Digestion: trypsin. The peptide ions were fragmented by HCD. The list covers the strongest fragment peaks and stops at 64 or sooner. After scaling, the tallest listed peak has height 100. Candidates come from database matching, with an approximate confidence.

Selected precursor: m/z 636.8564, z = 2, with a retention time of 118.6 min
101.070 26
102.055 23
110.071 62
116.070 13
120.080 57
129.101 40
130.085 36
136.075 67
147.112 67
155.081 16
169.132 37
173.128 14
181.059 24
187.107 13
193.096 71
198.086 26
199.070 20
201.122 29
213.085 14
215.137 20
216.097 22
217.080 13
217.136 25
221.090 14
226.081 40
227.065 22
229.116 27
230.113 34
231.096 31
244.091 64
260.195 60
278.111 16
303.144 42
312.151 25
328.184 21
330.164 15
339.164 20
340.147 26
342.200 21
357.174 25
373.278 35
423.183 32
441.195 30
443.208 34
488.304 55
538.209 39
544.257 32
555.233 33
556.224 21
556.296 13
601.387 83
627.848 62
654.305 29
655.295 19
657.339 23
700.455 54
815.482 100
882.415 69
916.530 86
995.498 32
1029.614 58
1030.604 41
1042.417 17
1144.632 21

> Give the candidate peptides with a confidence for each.
- QDLTDVIDILK (firm)

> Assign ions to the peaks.
101.070: a1, 129.101: y1-H2O, 130.085: y1-NH3, 147.112: y1, 199.070: internal TD-H2O, 201.122: internal DL-CO, 215.137: internal LT, 216.097: a2, 217.080: internal TD, 226.081: b2-H2O, 227.065: b2-NH3, 229.116: internal DL, 244.091: b2, 260.195: y2, 312.151: internal DLT-H2O, 328.184: internal DVI, 330.164: internal DLT, 339.164: b3-H2O, 340.147: b3-NH3, 342.200: internal IDI, 357.174: b3, 373.278: y3, 441.195: b4-NH3, 443.208: internal DVID, 488.304: y4, 555.233: b5-H2O, 556.224: b5-NH3, 601.387: y5, 627.848: parent-H2O^2, 654.305: b6-H2O, 655.295: b6-NH3, 700.455: y6, 815.482: y7, 882.415: b8-H2O, 916.530: y8, 995.498: b9-H2O, 1029.614: y9, 1144.632: y10

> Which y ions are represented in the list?
y1, y2, y3, y4, y5, y6, y7, y8, y9 and y10.

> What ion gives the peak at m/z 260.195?
The peak at m/z 260.195 is y2: the last 2 residues (LK), charge 1+.